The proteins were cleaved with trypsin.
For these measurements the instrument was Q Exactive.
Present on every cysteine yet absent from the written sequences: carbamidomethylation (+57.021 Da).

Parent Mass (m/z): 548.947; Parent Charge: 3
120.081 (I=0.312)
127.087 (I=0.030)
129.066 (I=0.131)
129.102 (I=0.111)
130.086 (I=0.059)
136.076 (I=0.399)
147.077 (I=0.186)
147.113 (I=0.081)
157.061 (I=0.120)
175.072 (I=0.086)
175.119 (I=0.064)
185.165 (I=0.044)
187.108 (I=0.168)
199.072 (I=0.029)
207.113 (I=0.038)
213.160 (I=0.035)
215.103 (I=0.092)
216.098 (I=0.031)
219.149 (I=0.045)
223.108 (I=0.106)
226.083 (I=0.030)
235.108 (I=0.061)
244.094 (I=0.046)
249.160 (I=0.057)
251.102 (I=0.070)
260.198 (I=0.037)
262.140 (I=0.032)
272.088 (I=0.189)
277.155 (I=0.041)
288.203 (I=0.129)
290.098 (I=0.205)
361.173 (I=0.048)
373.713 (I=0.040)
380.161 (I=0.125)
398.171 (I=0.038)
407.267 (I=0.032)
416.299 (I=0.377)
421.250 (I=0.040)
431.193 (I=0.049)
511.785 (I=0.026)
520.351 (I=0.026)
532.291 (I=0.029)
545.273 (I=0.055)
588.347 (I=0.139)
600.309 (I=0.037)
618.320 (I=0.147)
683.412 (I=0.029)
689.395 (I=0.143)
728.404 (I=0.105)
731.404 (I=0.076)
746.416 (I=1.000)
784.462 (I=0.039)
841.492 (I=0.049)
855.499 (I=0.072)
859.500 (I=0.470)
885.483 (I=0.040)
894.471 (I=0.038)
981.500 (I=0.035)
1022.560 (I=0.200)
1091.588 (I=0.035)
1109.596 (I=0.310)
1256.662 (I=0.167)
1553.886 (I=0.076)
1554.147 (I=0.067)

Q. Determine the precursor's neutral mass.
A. 1643.819 Da, calculated as (m/z − 1.00728) × 3.

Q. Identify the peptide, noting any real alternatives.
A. SSDVFSYLGTGDLRK - secure

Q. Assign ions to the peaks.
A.
* 147.113 = y1
* 416.299 = y3
* 588.347 = y5
* 689.395 = y6
* 746.416 = y7
* 373.713 = y7++
* 859.500 = y8
* 1022.560 = y9
* 511.785 = y9++
* 1109.596 = y10
* 1256.662 = y11
* 175.072 = b2
* 290.098 = b3
* 129.102 = y1-H2O
* 130.086 = y1-NH3
* 728.404 = y7-H2O
* 841.492 = y8-H2O
* 421.250 = y8-H2O++
* 1091.588 = y10-H2O
* 157.061 = b2-H2O
* 272.088 = b3-H2O
* 147.077 = a2
* 187.108 = int DV-CO
* 207.113 = int FS-CO
* 215.103 = int DV
* 216.098 = int GTG
* 223.108 = int SY-CO
* 235.108 = int FS
* 249.160 = int YL-CO
* 251.102 = int SY
* 277.155 = int YL
* 380.161 = int FSY-H2O
* 398.171 = int FSY
* 120.081 = imm. F
* 136.076 = imm. Y

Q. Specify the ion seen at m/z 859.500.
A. Identity of m/z 859.500: y8 - the last 8 residues (LGTGDLRK), charge 1+.

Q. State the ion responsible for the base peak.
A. What appears at m/z 746.416 is y7, namely the last 7 residues (GTGDLRK), charge 1+.